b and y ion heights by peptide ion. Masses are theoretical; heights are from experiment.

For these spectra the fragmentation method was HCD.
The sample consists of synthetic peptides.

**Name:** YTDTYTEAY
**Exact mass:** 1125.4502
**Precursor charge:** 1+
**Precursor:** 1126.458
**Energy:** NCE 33
[182.0812, 164](y1)  [253.1183, 163](y2)  [265.1183, 999](b2)  [380.1452, 432](b3)  [481.1929, 582](b4)  [483.2086, 19](y4)
[644.2562, 64](b5)  [745.3039, 49](b6)  [945.3836, 24](b8)

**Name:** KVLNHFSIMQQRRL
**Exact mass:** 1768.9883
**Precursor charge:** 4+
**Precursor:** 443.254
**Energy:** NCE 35
[132.1019, 134](y1)  [198.1237, 25](b5^3+)  [228.1707, 21](b2)  [288.2030, 33](y2)  [296.6819, 52](b5^2+)  [341.2547, 12](b3)
[350.7143, 15](y5^2+)  [370.2161, 7](b6^2+)  [413.7321, 20](b7^2+)  [416.2345, 102](y6^2+)  [439.2399, 366](y10^3+)  [442.9044, 24](b11^3+)
[455.2976, 23](b4)  [472.7766, 130](y7^2+)  [477.2542, 171](y11^3+)  [514.9489, 122](y12^3+)  [516.2925, 999](y8^2+)  [547.9717, 154](y13^3+)
[589.8268, 804](y9^2+)  [592.3566, 88](b5)  [658.3562, 206](y10^2+)  [663.8530, 11](b11^2+)  [700.4213, 23](y5)  [715.3777, 256](y11^2+)
[771.9197, 52](y12^2+)

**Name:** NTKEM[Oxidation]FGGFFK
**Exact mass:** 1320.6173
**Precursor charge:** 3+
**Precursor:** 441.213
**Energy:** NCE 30
[147.1128, 393](y1)  [249.6392, 30](y4^2+)  [278.1499, 65](y5^2+)  [294.1812, 490](y2)  [351.6841, 25](y6^2+)  [425.2018, 29](y7^2+)
[441.2496, 216](y3)  [473.2354, 31](b4)  [498.2711, 493](y4)  [553.7706, 225](y9^2+)  [555.2925, 999](y5)  [604.2944, 139](y10^2+)
[620.2708, 41](b5)  [702.3610, 404](y6)  [767.3392, 30](b6)  [849.3964, 200](y7)  [978.4390, 159](y8)

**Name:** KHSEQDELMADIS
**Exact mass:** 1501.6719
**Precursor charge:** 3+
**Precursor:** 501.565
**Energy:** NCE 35
[106.0499, 999](y1)  [110.0706, 136](H immonium)  [219.1339, 124](y2)  [266.1612, 87](b2)  [305.6508, 8](b5^2+)  [353.1932, 25](b3)
[363.1643, 103](b6^2+)  [427.6856, 253](b7^2+)  [484.2276, 563](b8^2+)  [549.7479, 218](b9^2+)  [585.2664, 98](b10^2+)  [610.2944, 52](b5)
[642.7799, 138](b11^2+)  [725.3213, 64](b6)  [854.3639, 214](b7)  [967.4479, 379](b8)  [1098.4884, 35](b9)  [1169.5255, 8](b10)
[1284.5525, 48](b11)

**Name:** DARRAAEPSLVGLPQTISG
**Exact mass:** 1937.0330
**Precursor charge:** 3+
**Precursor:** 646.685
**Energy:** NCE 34
[163.0713, 85](y2)  [187.0713, 20](b2)  [276.1554, 15](y3)  [343.1725, 3](b3)  [385.6988, 24](b7^2+)  [477.7412, 16](b9^2+)
[499.2736, 6](b4)  [534.2833, 56](b10^2+)  [583.8174, 51](b11^2+)  [602.3144, 25](y6)  [612.3282, 385](b12^2+)  [641.3478, 11](b6)
[668.8702, 999](b13^2+)  [717.3966, 19](b14^2+)  [770.3904, 16](b7)  [772.4199, 8](y8)  [781.4259, 181](b15^2+)  [831.9497, 140](b16^2+)
[888.4918, 15](b17^2+)  [1071.6045, 5](y11)

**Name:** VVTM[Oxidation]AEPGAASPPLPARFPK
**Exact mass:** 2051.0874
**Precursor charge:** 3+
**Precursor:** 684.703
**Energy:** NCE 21
[147.1128, 12](y1)  [199.1441, 352](b2)  [244.1656, 21](y2)  [300.1918, 108](b3)  [358.2161, 17](y6^2+)  [447.2272, 79](b4)
[511.8109, 458](y9^2+)  [518.2643, 90](b5)  [555.3269, 50](y10^2+)  [590.8455, 34](y11^2+)  [647.3069, 207](b6)  [654.8748, 22](y13^2+)
[703.4012, 987](y14^2+)  [715.4250, 58](y6)  [767.9225, 267](y15^2+)  [801.3811, 19](b8)  [803.4410, 466](y16^2+)  [872.4182, 20](b9)
[876.9587, 294](y17^2+)  [904.9718, 106](b18^2+)  [925.5618, 70](y8)  [927.4825, 999](y18^2+)  [943.4553, 30](b10)  [1022.6146, 88](y9)
[1030.4874, 61](b11)  [1405.7950, 16](y14)

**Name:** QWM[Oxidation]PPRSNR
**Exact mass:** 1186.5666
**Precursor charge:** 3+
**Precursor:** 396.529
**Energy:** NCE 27
[175.1190, 19](y1)  [266.6512, 7](y4^2+)  [289.1619, 2](y2)  [315.1452, 2](b2)  [315.1775, 36](y5^2+)  [363.7039, 999](y6^2+)
[376.1939, 14](y3)  [437.2216, 178](y7^2+)  [507.2347, 7](b8^2+)  [530.2613, 60](y8^2+)  [629.3478, 4](y5)  [726.4006, 2](y6)

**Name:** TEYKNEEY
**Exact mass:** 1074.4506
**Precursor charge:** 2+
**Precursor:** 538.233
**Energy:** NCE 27
[182.0812, 500](y1)  [231.0975, 641](b2)  [311.1237, 31](y2)  [383.1743, 13](b6^2+)  [394.1609, 55](b3)  [447.6956, 64](b7^2+)
[522.2559, 15](b4)  [554.2093, 38](y4)  [636.2988, 101](b5)  [682.3043, 161](y5)  [765.3414, 171](b6)  [845.3676, 999](y6)
[894.3840, 291](b7)  [974.4102, 84](y7)

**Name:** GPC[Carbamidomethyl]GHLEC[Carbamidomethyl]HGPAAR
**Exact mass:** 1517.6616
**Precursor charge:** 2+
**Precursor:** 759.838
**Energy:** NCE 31
[175.1190, 288](y1)  [315.1122, 181](b3)  [414.2459, 224](y4)  [471.2674, 707](y5)  [509.1925, 194](b5)  [574.2749, 191](y10^2+)
[608.3263, 188](y6)  [622.2766, 303](b6)  [682.8010, 241](y12^2+)  [731.3273, 255](y13^2+)  [751.3192, 602](b7)  [768.3570, 573](y7)
[897.3995, 857](y8)  [1010.4836, 999](y9)  [1147.5425, 226](y10)  [1204.5640, 302](y11)

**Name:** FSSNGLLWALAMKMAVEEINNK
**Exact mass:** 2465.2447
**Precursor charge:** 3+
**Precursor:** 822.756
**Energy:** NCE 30
[147.1128, 118](y1)  [235.1077, 999](b2)  [261.1557, 375](y2)  [322.1397, 55](b3)  [375.1987, 583](y3)  [436.1827, 48](b4)
[488.2827, 255](y4)  [493.2041, 98](b5)  [588.3081, 169](y10^2+)  [606.2882, 63](b6)  [617.3253, 315](y5)  [653.8283, 118](y11^2+)
[689.3469, 222](y12^2+)  [719.3723, 71](b7)  [745.8889, 218](y13^2+)  [746.3679, 550](y6)  [781.4075, 429](y14^2+)  [811.4151, 74](b15^2+)
[845.4363, 318](y7)  [874.4471, 944](y15^2+)  [905.4516, 47](b8)  [916.4734, 461](y8)  [930.9891, 846](y16^2+)  [976.4887, 58](b9)
[987.5312, 208](y17^2+)  [1016.0419, 373](y18^2+)  [1047.5139, 524](y9)  [1073.0634, 271](y19^2+)  [1116.5793, 620](y20^2+)  [1160.0955, 357](y21^2+)
[1160.5769, 524](b21^2+)  [1160.6099, 524](b11)  [1175.6089, 222](y10)  [1306.6494, 234](y11)  [1377.6865, 266](y12)  [1490.7705, 149](y13)
[1561.8076, 152](y14)  [1747.8870, 67](y15)

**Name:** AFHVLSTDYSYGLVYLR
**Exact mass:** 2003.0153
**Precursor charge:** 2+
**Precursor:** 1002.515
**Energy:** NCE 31
[175.1190, 56](y1)  [288.2030, 16](y2)  [356.1717, 999](b3)  [451.2664, 67](y3)  [455.2401, 481](b4)  [550.3348, 48](y4)
[568.3242, 193](b5)  [655.3562, 53](b6)  [720.4403, 27](y6)  [756.4039, 18](b7)  [871.4308, 39](b8)  [883.5036, 47](y7)
[893.4622, 217](y15^2+)  [970.5356, 131](y8)  [1034.4941, 24](b9)  [1133.5990, 224](y9)  [1248.6259, 145](y10)  [1349.6736, 216](y11)
[1436.7056, 637](y12)  [1454.6951, 24](b13)  [1549.7897, 788](y13)  [1648.8582, 312](y14)  [1785.9170, 23](y15)

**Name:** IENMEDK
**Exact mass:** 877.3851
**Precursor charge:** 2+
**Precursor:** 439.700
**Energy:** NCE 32
[147.1128, 349](y1)  [243.1339, 379](b2)  [262.1397, 554](y2)  [391.1823, 258](y3)  [522.2228, 255](y4)  [636.2657, 999](y5)
[765.3083, 781](y6)

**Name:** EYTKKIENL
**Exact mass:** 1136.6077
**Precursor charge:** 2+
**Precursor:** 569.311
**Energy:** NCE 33
[132.1019, 304](y1)  [246.1448, 526](y2)  [293.1132, 382](b2)  [375.1874, 61](y3)  [394.1609, 103](b3)  [423.2582, 337](y7^2+)
[446.7424, 90](b7^2+)  [488.2715, 73](y4)  [503.7638, 970](b8^2+)  [504.7899, 330](y8^2+)  [616.3665, 539](y5)  [650.3508, 172](b5)
[744.4614, 513](y6)  [763.4349, 284](b6)  [845.5091, 999](y7)  [892.4775, 290](b7)  [1006.5204, 135](b8)